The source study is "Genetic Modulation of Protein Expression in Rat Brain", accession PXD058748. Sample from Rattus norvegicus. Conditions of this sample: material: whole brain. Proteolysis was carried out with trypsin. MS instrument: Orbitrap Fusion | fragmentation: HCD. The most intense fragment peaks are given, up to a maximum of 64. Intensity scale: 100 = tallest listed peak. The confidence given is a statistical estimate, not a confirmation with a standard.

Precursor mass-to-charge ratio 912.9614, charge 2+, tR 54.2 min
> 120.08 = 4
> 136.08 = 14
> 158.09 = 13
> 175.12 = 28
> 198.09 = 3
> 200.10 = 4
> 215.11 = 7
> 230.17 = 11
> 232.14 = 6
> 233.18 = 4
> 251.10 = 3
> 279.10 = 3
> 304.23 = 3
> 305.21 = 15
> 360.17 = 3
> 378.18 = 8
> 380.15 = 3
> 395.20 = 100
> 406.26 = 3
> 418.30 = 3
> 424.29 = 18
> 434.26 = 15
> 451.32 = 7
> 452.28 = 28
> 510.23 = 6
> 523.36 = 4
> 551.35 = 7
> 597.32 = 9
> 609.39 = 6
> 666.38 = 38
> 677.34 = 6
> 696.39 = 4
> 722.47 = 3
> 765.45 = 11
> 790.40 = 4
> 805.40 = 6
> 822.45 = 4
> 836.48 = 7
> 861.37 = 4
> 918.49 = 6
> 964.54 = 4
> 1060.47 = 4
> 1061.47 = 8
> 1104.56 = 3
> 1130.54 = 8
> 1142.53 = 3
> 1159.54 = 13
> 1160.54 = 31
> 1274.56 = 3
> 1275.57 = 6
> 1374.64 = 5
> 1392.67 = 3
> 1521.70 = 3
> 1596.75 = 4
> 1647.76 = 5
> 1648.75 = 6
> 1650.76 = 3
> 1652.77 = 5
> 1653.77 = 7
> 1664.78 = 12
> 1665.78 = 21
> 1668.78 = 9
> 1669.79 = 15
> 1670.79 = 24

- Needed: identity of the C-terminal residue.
  It is arginine (R).

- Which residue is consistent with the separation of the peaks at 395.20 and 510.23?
  The match is aspartate (D): gap 115.03, residue mass 115.03.

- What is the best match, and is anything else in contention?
  [TMTpro]-FVDVAQSTYDYGR, secure

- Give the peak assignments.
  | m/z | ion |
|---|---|
| 120.08 | imm(F) |
| 136.08 | imm(Y) |
| 158.09 | y1-NH3 |
| 175.12 | y1 |
| 200.10 | internal-AQ |
| 215.11 | y2-NH3 |
| 232.14 | y2 |
| 251.10 | internal-YD-CO |
| 279.10 | internal-YD |
| 305.21 | tag ion |
| 378.18 | y3-NH3 |
| 380.15 | internal-TYD |
| 395.20 | y3 |
| 424.29 | a1 |
| 452.28 | b1 |
| 510.23 | y4 |
| 523.36 | a2 |
| 551.35 | b2 |
| 666.38 | b3 |
| 765.45 | b4 |
| 836.48 | b5 |
| 861.37 | y7 |
| 964.54 | b6 |
| 1060.47 | y9 |
| 1159.54 | y10 |
| 1274.56 | y11 |

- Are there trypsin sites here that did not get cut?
  No, none.

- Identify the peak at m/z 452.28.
  What appears at m/z 452.28 is b1, namely the first residue (F), charge 1+.